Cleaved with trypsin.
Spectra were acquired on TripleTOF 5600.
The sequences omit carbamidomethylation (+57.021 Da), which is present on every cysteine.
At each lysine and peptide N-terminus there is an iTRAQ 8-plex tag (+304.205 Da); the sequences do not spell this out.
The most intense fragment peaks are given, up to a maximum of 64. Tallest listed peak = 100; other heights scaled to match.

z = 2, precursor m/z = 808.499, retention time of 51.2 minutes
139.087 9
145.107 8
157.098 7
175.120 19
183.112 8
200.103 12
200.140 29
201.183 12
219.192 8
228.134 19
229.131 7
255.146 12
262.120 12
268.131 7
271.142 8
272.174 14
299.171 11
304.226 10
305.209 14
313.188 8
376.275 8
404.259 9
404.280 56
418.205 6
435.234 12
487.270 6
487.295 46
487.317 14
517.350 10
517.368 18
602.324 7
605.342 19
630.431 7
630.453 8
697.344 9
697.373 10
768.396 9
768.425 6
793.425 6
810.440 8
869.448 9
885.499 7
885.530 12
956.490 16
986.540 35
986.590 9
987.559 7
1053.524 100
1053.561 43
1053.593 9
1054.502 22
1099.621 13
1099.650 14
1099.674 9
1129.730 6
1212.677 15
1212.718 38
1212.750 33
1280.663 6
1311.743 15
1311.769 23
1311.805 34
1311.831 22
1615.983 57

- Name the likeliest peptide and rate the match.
  VLLTGLLDLQAR [confident]

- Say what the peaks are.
  175.120 = y1+; 229.131 = y2-NH3+; 313.188 = int(LQA); 404.280 = b1+; 487.295 = y4+; 517.368 = b2+; 602.324 = y5+; 630.453 = b3+; 885.530 = y8+; 1099.650 = y10+; 1129.730 = b8+; 1212.718 = y11+

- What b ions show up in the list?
  b1, b2, b3 and b8.

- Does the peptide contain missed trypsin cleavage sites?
  None present.